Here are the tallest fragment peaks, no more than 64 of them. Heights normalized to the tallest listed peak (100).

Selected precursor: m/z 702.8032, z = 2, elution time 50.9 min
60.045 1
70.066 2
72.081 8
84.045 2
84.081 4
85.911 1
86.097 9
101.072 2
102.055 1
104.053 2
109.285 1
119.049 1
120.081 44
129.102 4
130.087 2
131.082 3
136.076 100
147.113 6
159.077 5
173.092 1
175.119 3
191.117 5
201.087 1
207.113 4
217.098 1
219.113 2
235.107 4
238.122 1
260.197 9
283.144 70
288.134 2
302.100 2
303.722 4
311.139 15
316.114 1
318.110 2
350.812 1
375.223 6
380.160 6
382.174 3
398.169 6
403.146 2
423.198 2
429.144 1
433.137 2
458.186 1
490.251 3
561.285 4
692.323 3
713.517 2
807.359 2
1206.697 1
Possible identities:
  YFSAEDMADDLK (0.99)
Formula: C61H89N13O23S | Calculated mass: 1403.5915 Da | Share of listed intensity explained: 88% | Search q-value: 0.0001 | Precursor neutral mass: 1403.592 Da | Stretches of unproven order: Y1-F2, A4-E5
Peak labels:
60.045 1 immonium S
70.066 2 ?
72.081 8 ?
84.045 2 immonium E-H2O
84.081 4 immonium K-NH3
85.911 1 ?
86.097 9 immonium L/I
101.072 2 ?
102.055 1 immonium E
104.053 2 immonium M
109.285 1 ?
119.049 1 ?
120.081 44 immonium F
129.102 4 y(1)-H2O
130.087 2 y(1)-NH3
131.082 3 internal SA-CO
136.076 100 immonium Y
147.113 6 y(1)
159.077 5 internal SA
173.092 1 internal AE-CO
175.119 3 ?
191.117 5 ?
201.087 1 internal AE
207.113 4 internal FS-CO
217.098 1 internal FS-H2O
219.113 2 ?
235.107 4 internal FS
238.122 1 ?
260.197 9 y(2)
283.144 70 a(2)
288.134 2 ?
302.100 2 internal ADD
303.722 4 ?
311.139 15 b(2)
316.114 1 internal AED
318.110 2 internal DMA
350.812 1 ?
375.223 6 y(3)
380.160 6 b(3)-H2O
382.174 3 ?
398.169 6 b(3)
403.146 2 internal SAED
423.198 2 ?
429.144 1 ?
433.137 2 internal DMAD
458.186 1 ?
490.251 3 y(4)
561.285 4 y(5)
692.323 3 y(6)
713.517 2 ?
807.359 2 y(7)
1206.697 1 ?

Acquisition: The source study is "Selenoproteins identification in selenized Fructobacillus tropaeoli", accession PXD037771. The sample comes from Fructobacillus tropaeoli. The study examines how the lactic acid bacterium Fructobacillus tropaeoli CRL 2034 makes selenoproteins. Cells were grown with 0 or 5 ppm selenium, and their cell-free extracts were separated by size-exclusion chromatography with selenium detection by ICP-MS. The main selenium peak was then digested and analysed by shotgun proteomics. Experimental condition: strain: CRL 2034; material: cell-free extract; medium: MRSf; time: 24 h growth; extract: size-exclusion chromatography selenium peak fraction, trypsin digest. The peptides result from digestion with trypsin. Acquisition details: instrument Q Exactive HF, fragmentation HCD.